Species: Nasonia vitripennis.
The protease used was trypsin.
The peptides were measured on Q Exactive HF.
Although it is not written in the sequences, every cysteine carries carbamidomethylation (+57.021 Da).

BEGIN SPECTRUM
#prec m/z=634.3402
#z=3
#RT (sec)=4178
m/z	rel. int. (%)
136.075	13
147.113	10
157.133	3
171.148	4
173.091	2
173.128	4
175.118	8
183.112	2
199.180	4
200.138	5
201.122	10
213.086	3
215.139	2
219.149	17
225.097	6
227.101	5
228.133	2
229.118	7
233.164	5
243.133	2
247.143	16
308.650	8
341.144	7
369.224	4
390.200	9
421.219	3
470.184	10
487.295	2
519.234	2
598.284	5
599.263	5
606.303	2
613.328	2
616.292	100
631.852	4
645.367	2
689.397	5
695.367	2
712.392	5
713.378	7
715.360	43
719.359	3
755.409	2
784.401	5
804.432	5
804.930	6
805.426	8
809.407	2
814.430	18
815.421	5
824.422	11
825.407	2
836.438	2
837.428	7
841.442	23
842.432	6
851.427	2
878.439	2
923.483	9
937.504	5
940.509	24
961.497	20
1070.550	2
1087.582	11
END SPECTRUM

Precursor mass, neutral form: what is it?
1899.999 Da [(m/z − 1.00728) × 3].

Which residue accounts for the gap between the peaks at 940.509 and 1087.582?
gap=147.073; residue=phenylalanine (F); residue mass=147.068

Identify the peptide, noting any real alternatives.
1) DLKLENAGVFVVPENEK (99%)

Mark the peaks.
147.113 (y1) | 201.122 (a2) | 215.139 (int LE-CO) | 219.149 (int VF-CO) | 227.101 (int PE) | 228.133 (int AGV) | 229.118 (b2) | 243.133 (int LE) | 247.143 (int VF) | 308.650 (y5 2+) | 341.144 (int PEN) | 390.200 (y3) | 421.219 (b8 2+) | 470.184 (int PENE) | 598.284 (y5-H2O) | 599.263 (y5-NH3) | 616.292 (y5) | 695.367 (b6-H2O) | 713.378 (b6) | 715.360 (y6) | 804.432 (b15-H2O 2+) | 804.930 (b15-H2O 2+ isotope) | 805.426 (b15-H2O 2+ 2nd isotope) | 814.430 (y7) | 824.422 (b8-NH3) | 841.442 (b8) | 923.483 (b9-NH3) | 940.509 (b9) | 961.497 (y8) | 1070.550 (b10-NH3) | 1087.582 (b10)

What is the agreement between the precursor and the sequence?
m/z calculated: 634.3387. Resulting error: +2.4 ppm.

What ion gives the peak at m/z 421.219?
That peak, m/z 421.219, is b8 2+: the first 8 residues (DLKLENAG), charge 2+.